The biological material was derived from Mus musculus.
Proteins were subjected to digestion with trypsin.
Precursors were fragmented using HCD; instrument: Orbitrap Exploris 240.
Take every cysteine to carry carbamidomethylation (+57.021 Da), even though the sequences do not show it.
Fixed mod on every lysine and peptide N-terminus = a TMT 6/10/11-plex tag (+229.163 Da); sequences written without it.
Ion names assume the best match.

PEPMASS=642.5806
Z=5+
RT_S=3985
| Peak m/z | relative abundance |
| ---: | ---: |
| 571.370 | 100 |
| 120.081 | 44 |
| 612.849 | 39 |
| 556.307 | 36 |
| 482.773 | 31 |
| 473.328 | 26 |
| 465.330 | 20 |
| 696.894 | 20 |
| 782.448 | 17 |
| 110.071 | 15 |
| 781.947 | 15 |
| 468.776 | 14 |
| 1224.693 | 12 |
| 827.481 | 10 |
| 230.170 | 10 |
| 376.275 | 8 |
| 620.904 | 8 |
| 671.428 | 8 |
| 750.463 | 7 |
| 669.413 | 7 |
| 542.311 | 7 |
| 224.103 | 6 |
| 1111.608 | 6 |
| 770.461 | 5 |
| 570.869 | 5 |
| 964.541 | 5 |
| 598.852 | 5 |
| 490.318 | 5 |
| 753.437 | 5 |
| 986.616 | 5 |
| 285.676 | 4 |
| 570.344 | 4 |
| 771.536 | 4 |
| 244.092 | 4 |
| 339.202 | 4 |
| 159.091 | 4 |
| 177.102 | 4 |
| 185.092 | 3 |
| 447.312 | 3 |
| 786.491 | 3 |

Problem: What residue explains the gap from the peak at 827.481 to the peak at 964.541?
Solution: The separation is 137.060, consistent with histidine (H) at residue mass 137.059.

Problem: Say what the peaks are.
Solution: 376.275 (y1 +K); 473.328 (y2 +P); 465.330 (y4++ +KV); 571.370 (y6++ +PD); 620.904 (y7++ +V); 671.428 (y8++ +T); 750.463 (y10++ +GT); 770.461 (b5); 827.481 (b6 +G); 964.541 (b7 +H); 482.773 (b7++); 1111.608 (b8 +F); 556.307 (b8++); 1224.693 (b9 +I); 612.849 (b9++); 696.894 (b11++ +PA); 753.437 (b12++ +L); 781.947 (b13++ +G); 339.202 (int(PALG)); 570.344 (int(PDK)); 669.413 (int(VPDK)); 110.071 (H immonium); 120.081 (F immonium); 230.170 (whole tag); 782.448 (b13++ 13C)

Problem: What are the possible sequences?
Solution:
#1 VVLNDGHFIPALGFGTTVPDKVPK: secure, 99%

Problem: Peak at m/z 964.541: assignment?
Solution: You are looking at b7 at m/z 964.541, which corresponds to the first 7 residues (VVLNDGH), charge 1+.

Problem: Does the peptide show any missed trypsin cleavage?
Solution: Count: 1. Location: after K21.

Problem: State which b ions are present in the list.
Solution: b5, b6, b7, b8, b9, b11, b12 and b13.

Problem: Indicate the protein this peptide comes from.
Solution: 3-alpha-hydroxysteroid dehydrogenase type 1 (Akr1c14, Q91WT7), residues 8 to 31.